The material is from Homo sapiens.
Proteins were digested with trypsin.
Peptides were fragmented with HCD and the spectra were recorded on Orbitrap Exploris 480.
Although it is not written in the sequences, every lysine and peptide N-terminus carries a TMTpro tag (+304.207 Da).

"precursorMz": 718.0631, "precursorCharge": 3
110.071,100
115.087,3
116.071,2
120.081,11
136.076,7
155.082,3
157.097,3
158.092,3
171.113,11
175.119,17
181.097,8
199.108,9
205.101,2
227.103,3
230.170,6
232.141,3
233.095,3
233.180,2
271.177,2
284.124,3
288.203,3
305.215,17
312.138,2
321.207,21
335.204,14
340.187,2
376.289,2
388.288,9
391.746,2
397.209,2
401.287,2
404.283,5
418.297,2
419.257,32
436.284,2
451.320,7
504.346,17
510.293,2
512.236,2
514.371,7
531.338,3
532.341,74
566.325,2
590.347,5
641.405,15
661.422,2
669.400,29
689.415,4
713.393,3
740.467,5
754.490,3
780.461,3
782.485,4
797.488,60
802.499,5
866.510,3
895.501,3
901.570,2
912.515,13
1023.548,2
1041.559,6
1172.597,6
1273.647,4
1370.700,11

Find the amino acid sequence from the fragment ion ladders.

The neutral mass of the precursor (m/z 718.0631, 3+) is 2151.167 Da.

For the y series, read from the C-terminus and start from water plus a proton (19.018):
y1 175.119: +156.101 = R
y2 288.203: +113.084 = L/I
y3 401.287: +113.084 = L/I
y4 514.371: +113.084 = L/I
y6 740.467: +226.096 = a gap, perhaps E + P
y7 797.488: +57.021 = G
y8 912.515: +115.027 = possibly D
y9 1041.559: +129.044 = E
y10 1172.597: +131.038 = M
y11 1273.647: +101.050 = T
y12 1370.700: +97.053 = P
Gap from the last y ion to MH+: 781.47 = an open gap

b series | from N-terminus | start H+ (1.007):
b1 419.257: +418.250 = N with the terminal +304.21
b2 532.341: +113.084 = L/I
b3 669.400: +137.059 = H
b4 782.485: +113.085 = L/I

Sequence with mass gaps: NLHLPTME{115.027}G{226.096}LLLR. Any L could be I.

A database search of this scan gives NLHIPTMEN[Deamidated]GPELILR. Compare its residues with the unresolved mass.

115.027 = N[Deamidated] (calculated 115.027)
226.096 = PE (calculated 226.095)
The peptide's calculated mass is 2151.168 Da.

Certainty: confident
Interpreted peaks: 110.071 (imm H), 155.082 (int. GP), 158.092 (y1-NH3), 171.113 (int. PT-CO), 175.119 (y1), 181.097 (int. PT-H2O), 199.108 (int. PT), 205.101 (int. TM-CO), 227.103 (int. PE), 233.095 (int. TM), 271.177 (y2-NH3), 284.124 (int. GPE), 288.203 (y2), 305.215 (intact tag), 335.204 (b3²⁺), 340.187 (int. PEL), 391.746 (b4²⁺), 397.209 (int. GPEL), 401.287 (y3), 419.257 (b1), 504.346 (a2), 514.371 (y4), 532.341 (b2), 641.405 (a3), 669.400 (b3), 740.467 (y6), 754.490 (a4), 780.461 (y7-NH3), 782.485 (b4), 797.488 (y7), 912.515 (y8), 1023.548 (y9-H2O), 1041.559 (y9), 1172.597 (y10), 1273.647 (y11), 1370.700 (y12)